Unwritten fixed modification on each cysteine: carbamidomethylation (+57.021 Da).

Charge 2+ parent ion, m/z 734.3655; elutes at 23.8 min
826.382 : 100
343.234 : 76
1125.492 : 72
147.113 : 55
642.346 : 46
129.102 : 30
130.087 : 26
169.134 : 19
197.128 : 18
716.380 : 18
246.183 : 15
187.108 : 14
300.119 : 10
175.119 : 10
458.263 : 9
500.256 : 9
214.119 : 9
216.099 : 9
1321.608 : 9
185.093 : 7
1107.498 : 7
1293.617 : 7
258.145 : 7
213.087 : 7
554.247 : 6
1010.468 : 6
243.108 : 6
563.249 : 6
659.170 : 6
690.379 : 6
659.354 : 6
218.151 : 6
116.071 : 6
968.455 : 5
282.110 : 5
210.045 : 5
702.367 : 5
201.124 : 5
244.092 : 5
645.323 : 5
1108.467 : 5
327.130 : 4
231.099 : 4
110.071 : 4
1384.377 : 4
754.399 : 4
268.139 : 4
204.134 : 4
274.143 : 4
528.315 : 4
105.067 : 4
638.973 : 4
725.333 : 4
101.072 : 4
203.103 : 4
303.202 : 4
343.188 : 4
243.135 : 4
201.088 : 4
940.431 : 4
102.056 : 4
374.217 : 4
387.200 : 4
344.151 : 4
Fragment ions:
147.113: y1
246.183: y2
343.234: y3
458.263: y4
642.346: y6
968.455: y9
216.099: b2
344.151: b3
500.256: b4
826.382: b7
1010.468: b9
1125.492: b10
563.249: b10++
1321.608: b12
129.102: y1-H2O
130.087: y1-NH3
327.130: b3-NH3
1107.498: b10-H2O
1108.467: b10-NH3
554.247: b10-H2O++
1293.617: a12
169.134: internal PV-CO
185.093: internal PS
197.128: internal PV
213.087: internal DP
282.110: internal DPS-H2O
300.119: internal DPS
101.072: Q immonium
Proposed sequence: SQQRPNDPSDPVK
Match confidence: 99%
Could also be: none found
Formula: C60H98N20O23; Theoretical neutral mass: 1466.7114 Da; Mass error: +3.5 ppm; Matched intensity: 74%; Bond coverage: 8 of 12; Taxon: Caenorhabditis elegans; Order taken from the database: S1-Q2, P5-D7, P8-S9

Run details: The study covers Caenorhabditis elegans and Homo sapiens. Digestion was done with trypsin. How were the spectra acquired? On Q Exactive HF, using HCD.